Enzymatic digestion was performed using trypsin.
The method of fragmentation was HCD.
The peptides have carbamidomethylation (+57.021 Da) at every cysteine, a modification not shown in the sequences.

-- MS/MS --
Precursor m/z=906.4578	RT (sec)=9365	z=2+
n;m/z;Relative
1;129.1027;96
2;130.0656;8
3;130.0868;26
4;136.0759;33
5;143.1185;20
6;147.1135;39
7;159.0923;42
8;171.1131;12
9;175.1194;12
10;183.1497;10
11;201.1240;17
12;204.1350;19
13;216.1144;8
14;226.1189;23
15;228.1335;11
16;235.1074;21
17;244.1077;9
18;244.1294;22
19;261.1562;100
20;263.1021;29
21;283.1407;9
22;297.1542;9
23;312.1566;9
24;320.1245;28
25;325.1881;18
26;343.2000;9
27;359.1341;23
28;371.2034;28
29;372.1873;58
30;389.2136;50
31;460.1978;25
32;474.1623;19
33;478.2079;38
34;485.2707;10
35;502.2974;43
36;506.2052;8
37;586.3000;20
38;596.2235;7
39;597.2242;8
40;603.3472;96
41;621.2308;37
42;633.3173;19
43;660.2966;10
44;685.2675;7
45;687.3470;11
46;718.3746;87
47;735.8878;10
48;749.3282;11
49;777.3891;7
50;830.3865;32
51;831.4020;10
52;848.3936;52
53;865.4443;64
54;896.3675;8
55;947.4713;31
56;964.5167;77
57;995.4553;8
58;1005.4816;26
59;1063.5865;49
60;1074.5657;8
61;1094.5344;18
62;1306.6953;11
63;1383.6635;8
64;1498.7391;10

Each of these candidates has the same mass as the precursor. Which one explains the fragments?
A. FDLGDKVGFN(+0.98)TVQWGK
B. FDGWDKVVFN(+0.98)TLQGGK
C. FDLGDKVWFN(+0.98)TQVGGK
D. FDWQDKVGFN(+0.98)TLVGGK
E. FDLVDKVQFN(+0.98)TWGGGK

FDGWDKVVFN(+0.98)TLQGGK, choice B.

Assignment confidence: almost certain, 99%
Ion assignments:
- 129.10: y1-H2O
- 130.09: y1-NH3
- 147.11: y1
- 159.09: W immonium
- 204.14: y2
- 216.11: internal-GW-CO
- 235.11: a2
- 244.11: internal-GW
- 244.13: y3-NH3
- 261.16: y3
- 263.10: b2
- 320.12: b3
- 343.20: internal-DKV
- 359.13: internal-DGW
- 371.20: y4-H2O
- 372.19: y4-NH3
- 389.21: y4
- 474.16: internal-DGWD
- 478.21: a4
- 485.27: y5-NH3
- 502.30: y5
- 506.21: b4
- 603.35: y6
- 621.23: b5
- 718.37: y7
- 749.33: b6
- 830.39: b7-H2O
- 848.39: b7
- 865.44: y8
- 947.47: b8
- 964.52: y9
- 1063.59: y10
- 1094.53: b9
- 1306.70: y12